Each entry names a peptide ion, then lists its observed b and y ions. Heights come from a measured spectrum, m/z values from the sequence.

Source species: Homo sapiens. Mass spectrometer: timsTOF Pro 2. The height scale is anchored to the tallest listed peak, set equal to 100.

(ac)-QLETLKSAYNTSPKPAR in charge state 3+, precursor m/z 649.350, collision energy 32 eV
236.156 84 y4^2+
328.198 93 y6^2+
517.275 54 y9^2+
552.793 100 y10^2+
596.309 89 y11^2+
660.357 96 y12^2+
802.420 86 b14^2+
831.944 94 y15^2+
842.462 81 b7
913.499 69 b8
1033.542 47 y9
1104.580 54 y10

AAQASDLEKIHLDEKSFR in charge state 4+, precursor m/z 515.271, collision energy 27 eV
271.140 74 b3
333.682 49 y5^2+
409.219 15 y3
447.738 41 y7^2+
516.267 57 y8^2+
537.314 72 y4
572.809 34 y9^2+
582.804 72 b11^2+
636.857 59 y10^2+
639.346 28 b12^2+
657.320 41 b7
666.357 55 y5
696.859 36 b13^2+
701.378 60 y11^2+
757.920 51 y12^2+
781.384 75 y6
815.433 43 y13^2+
858.949 100 y14^2+
894.468 81 y7
914.458 21 b9
1031.527 47 y8
1144.611 31 y9
1272.706 25 y10

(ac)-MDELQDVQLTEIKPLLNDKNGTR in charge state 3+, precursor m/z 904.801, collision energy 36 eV
289.085 17 b2
418.128 34 b3
531.212 39 b4
564.312 34 y10^2+
575.326 8 y5
684.902 55 y12^2+
690.353 32 y6
774.297 19 b6
799.947 40 y14^2+
856.489 48 y15^2+
873.366 34 b7
920.518 48 y16^2+
970.052 27 y17^2+
1001.424 46 b8
1027.566 44 y18^2+
1091.595 52 y19^2+
1114.509 15 b9
1127.617 29 y10
1148.137 100 y20^2+
1215.556 24 b10
1255.712 37 y11
1270.172 59 y22^2+

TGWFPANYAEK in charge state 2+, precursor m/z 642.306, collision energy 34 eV
345.156 43 b3
347.193 7 y3
492.224 16 b4
510.256 19 y4
589.277 3 b5
624.299 9 y5
660.314 10 b6
695.336 12 y6
774.357 4 b7
792.389 100 y7
937.420 7 b8
939.457 36 y8
1125.536 2 y9
1182.558 8 y10

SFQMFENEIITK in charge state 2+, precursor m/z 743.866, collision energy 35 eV
235.108 66 b2
248.160 62 y2
361.245 55 y3
363.166 65 b3
474.329 28 y4
494.207 57 b4
603.371 54 y5
641.275 87 b5
717.414 46 y6
770.318 63 b6
846.457 79 y7
993.525 100 y8
1013.403 47 b8
1124.566 77 y9
1126.487 13 b9
1239.571 13 b10
1252.624 60 y10

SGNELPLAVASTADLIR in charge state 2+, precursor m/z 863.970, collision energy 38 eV
259.104 43 b3
388.146 96 b4
401.287 62 y3
501.230 100 b5
516.314 49 y4
587.351 40 y5
598.283 29 b6
688.399 53 y6
711.367 41 b7
775.431 43 y7
782.404 52 b8
846.468 99 y8
881.473 40 b9
945.536 67 y9
952.510 28 b10
1016.573 56 y10
1039.542 21 b11
1129.658 17 y11
1211.627 28 b13
1226.710 93 y12
1339.794 34 y13

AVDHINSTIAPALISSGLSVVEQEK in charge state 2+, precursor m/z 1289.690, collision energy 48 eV
423.199 93 b4
536.283 38 b5
650.326 100 b6
737.358 38 b7
951.489 66 b9
1022.527 55 b10
1162.595 40 y11

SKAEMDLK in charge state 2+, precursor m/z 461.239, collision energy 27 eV
260.197 63 y2
287.171 30 b3
375.224 22 y3
416.214 31 b4
506.264 36 y4
547.254 30 b5
635.307 47 y5
662.281 100 b6
706.344 82 y6
775.365 44 b7
834.439 6 y7

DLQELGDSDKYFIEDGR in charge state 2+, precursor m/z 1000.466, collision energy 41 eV
347.167 73 y3
476.210 50 y4
589.294 13 y5
599.304 72 b5
771.352 68 b7
858.384 62 b8
899.426 62 y7
973.411 45 b9
1142.548 46 y9
1344.607 46 y11
1401.628 56 y12
1524.722 100 b13

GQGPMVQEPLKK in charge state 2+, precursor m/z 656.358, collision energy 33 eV
275.208 60 y2
340.162 45 b4
388.292 37 y3
471.202 42 b5
485.345 65 y4
570.270 38 b6
614.387 61 y5
698.329 21 b7
742.446 100 y6
827.372 55 b8
841.514 69 y7
972.555 26 y8
1037.508 31 b10
1069.607 80 y9
1126.629 86 y10
1165.603 17 b11

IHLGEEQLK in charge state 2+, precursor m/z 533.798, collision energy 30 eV
251.150 53 b2
260.197 8 y2
364.234 23 b3
388.255 16 y3
421.256 11 b4
517.298 10 y4
550.298 13 b5
646.341 10 y5
679.341 14 b6
703.362 64 y6
807.400 51 b7
816.446 100 y7
920.484 12 b8
953.505 11 y8

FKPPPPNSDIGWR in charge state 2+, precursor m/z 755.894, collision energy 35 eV
276.171 36 b2
373.223 100 b3
418.220 89 y3
531.304 66 y4
733.363 59 y6
944.458 73 y8
980.484 27 b9
1041.511 55 y9
1138.564 61 y10
1235.617 12 y11

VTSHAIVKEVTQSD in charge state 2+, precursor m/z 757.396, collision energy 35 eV
349.135 55 y3
425.214 59 b4
450.183 29 y4
496.251 100 b5
549.251 80 y5
609.336 61 b6
678.294 26 y6
708.404 94 b7
806.389 66 y7
905.457 90 y8
965.541 29 b9
1018.542 94 y9
1064.610 33 b10
1089.579 13 y10
1165.658 67 b11

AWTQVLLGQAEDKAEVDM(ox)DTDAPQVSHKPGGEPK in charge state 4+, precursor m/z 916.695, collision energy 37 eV
258.124 66 b2
359.171 72 b3
425.233 23 y8^2+
468.749 71 y9^2+
487.230 29 b4
584.304 42 y6
586.298 100 b5
630.838 23 y12^2+
699.382 84 b6
712.399 37 y7
774.394 52 y15^2+
812.466 94 b7
831.908 69 y16^2+
869.488 11 b8
870.452 58 b16^2+
927.965 21 b17^2+
962.939 54 y18^2+
997.547 34 b9
1012.473 49 y19^2+
1035.558 24 y10
1109.520 78 b20^2+
1197.626 26 b11
1331.707 11 y13